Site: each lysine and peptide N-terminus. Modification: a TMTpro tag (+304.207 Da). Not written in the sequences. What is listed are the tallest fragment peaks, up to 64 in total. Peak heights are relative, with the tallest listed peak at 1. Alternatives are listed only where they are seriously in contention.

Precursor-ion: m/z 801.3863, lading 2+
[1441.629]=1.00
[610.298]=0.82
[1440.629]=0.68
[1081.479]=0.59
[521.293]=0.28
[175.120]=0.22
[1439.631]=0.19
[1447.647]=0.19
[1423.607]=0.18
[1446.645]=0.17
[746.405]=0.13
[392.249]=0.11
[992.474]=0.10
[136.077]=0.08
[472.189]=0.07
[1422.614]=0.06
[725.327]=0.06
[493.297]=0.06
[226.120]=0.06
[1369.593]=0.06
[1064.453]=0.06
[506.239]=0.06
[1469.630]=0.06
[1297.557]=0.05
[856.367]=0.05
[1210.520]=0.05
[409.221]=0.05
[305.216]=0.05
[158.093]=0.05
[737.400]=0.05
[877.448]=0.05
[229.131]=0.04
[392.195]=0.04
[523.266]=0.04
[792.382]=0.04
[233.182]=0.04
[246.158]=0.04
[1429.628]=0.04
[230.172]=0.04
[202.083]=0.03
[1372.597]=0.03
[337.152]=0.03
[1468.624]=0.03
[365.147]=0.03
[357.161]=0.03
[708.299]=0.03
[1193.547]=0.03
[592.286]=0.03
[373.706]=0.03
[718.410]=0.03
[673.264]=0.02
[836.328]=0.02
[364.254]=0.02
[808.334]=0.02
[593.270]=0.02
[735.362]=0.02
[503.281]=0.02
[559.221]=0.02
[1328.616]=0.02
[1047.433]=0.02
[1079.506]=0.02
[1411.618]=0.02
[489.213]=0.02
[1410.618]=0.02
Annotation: 610.298 y5, 1081.479 y9, 521.293 b2, 175.120 y1, 746.405 b4, 392.249 b1, 992.474 b6, 136.077 Imm-Y, 472.189 internal PQMD, 725.327 y6, 493.297 a2, 226.120 internal PQ, 1064.453 y9-NH3, 506.239 y4-NH3, 856.367 y7, 1210.520 y10, 409.221 y3, 305.216 intact tag, 158.093 y1-NH3, 877.448 b5, 229.131 y2-NH3, 392.195 y3-NH3, 523.266 y4, 792.382 p-H2O^2+, 246.158 y2, 202.083 internal SN, 365.147 internal SNY, 357.161 internal PQM, 708.299 y6-NH3, 1193.547 b8, 592.286 y5-H2O, 718.410 a4, 673.264 internal PQMDSN, 364.254 a1, 593.270 y5-NH3, 503.281 b2-H2O, 559.221 internal PQMDS, 1079.506 b7, 1411.618 b10-NH3 isotope, 1410.618 b10-NH3
Match: SEPQMDSNYAR 99%
Theoretical neutral mass: 1600.7476 Da
Share of listed intensity explained: 54%
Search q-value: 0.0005
Taxon: Mus musculus
Precursor neutral mass: 1600.758 Da
Order not shown by the fragments: P3-Q4

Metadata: The sample comes from Mus musculus. The peptides come from proteins digested with trypsin. Peptides were fragmented with HCD and the spectra were recorded on Orbitrap Exploris 480.